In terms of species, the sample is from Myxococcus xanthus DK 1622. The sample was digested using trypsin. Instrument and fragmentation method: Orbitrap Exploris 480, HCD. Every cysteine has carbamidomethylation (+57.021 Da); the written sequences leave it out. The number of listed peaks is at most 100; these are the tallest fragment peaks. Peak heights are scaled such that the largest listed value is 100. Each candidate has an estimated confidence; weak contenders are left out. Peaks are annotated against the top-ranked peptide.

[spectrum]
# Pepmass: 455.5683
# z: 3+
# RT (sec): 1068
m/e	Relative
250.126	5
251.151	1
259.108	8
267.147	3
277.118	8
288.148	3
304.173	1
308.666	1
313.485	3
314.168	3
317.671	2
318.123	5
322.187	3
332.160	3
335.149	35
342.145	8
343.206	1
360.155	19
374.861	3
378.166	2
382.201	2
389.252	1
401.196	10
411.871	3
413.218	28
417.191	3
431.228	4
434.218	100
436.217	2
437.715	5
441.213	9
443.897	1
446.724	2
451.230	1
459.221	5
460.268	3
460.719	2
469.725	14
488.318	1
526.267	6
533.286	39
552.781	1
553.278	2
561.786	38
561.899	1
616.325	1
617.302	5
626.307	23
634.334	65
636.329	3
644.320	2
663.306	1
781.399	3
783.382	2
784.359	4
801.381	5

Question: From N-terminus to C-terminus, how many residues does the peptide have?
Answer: Its length is 11 residues.

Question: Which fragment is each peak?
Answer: 288.148 y4²⁺; 801.381 y6 +PE; 401.196 y6²⁺; 469.725 y7²⁺ +H; 526.267 y8²⁺ +I; 561.786 y9²⁺ +A; 374.861 y9³⁺; 626.307 y10²⁺ +E; 314.168 b3 +LEA; 784.359 y6-NH3; 460.719 y7-H2O²⁺; 552.781 y9-H2O²⁺; 553.278 y9-NH3²⁺; 617.302 y10-H2O²⁺; 322.187 internal AIH; 451.230 internal EAIH

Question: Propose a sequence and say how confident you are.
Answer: {"LEAIHPEDRER": "99%"}